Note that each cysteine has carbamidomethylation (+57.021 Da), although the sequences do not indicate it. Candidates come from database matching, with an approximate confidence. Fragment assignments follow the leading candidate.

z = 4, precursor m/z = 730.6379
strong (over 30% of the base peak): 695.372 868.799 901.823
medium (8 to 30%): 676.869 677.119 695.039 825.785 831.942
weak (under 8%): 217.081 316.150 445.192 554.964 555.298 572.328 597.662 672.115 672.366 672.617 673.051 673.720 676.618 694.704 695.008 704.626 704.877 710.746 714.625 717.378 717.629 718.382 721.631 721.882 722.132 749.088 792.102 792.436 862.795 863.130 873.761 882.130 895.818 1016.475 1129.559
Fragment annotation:
* 831.942 = y15^2+
* 554.964 = y15^3+
* 597.662 = y16^3+ +K
* 673.051 = y18^3+ +IL
* 710.746 = y19^3+ +L
* 749.088 = y20^3+ +D
* 792.102 = y21^3+ +E
* 825.785 = y22^3+ +T
* 868.799 = y23^3+ +E
* 901.823 = y24^3+ +V
* 676.618 = y24^4+
* 217.081 = b2 +SQ(deam)
* 316.150 = b3 +V
* 445.192 = b4 +E
* 1016.475 = b9
* 1129.559 = b10 +L
* 882.130 = b24^3+
* 555.298 = y15^3+ isotope
* 676.869 = y24^4+ isotope
* 677.119 = y24^4+ 2nd isotope
* 792.436 = y21^3+ isotope
Proposed peptide: SQ(deam)VETEDLILKPGVVHVIDIDRGEEK
Estimated confidence: fairly confident, 90%
Chemical formula: C127H211N33O45 | Theoretical neutral mass: 2918.5237 Da | Explained intensity: 67% | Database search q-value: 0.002 | Taxon: Mus musculus | Neutral mass: 2918.522 Da

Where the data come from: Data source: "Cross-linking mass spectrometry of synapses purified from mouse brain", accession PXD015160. Species sampled: Mus musculus. The sample: material: hippocampal synaptosomes; treatment: DSSO cross-linking. Proteins were subjected to digestion with trypsin. Instrument and fragmentation method: LTQ Orbitrap, CID.